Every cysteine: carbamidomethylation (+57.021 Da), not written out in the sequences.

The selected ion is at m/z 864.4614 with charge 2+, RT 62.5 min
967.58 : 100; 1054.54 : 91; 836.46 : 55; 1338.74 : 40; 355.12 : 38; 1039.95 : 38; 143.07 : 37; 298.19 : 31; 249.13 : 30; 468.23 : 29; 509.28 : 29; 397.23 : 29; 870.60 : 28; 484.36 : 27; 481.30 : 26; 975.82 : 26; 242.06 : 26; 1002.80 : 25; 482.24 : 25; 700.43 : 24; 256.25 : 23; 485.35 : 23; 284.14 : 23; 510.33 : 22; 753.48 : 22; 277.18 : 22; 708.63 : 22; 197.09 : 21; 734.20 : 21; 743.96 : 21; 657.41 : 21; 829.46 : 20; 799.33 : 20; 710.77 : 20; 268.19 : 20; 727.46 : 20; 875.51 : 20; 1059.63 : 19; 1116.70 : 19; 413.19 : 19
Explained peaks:
y2 +LR(+10.01): 298.19
y3 +D: 413.19
y6 +TAD: 700.43
y7 +V: 799.33
y8 +A: 870.60
y9 +P: 967.58
y9(2+): 484.36
y10 +S: 1054.54
y13 +GNL: 1338.74
b2 +LY: 277.18
b6-NH3: 657.41
a2: 249.13
Putative peptide: LYIGNLSPAVTADDLR(+10.01)
Confidence in the match: near certain
Mods: a heavy SILAC label on R16 | Chemical formula: C70[13C]6H124N16[15N]4O25 | Calculated monoisotopic mass: 1726.9129 Da | Mass error: -2.7 ppm | Explained intensity: 39% | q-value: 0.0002 | Source protein: Insulin-like growth factor 2 mRNA-binding protein 2 (IGF2BP2, Q9Y6M1) | Residues: 5-20 | Organism: Homo sapiens

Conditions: The sample was obtained from Homo sapiens. Conditions of this sample: strain: HEK293 Flp-In T-REx; material: whole cell lysate; medium: SILAC DMEM high glucose with 10% dialyzed FBS; time: 72 h after siRNA transfection; silac mix: TRABD siRNA versus non-targeting siRNA. The enzyme used for digestion was trypsin. Mass spectrometer Orbitrap Ascend, fragmentation HCD. Low-resolution MS/MS; allow 0.5 m/z on fragment masses.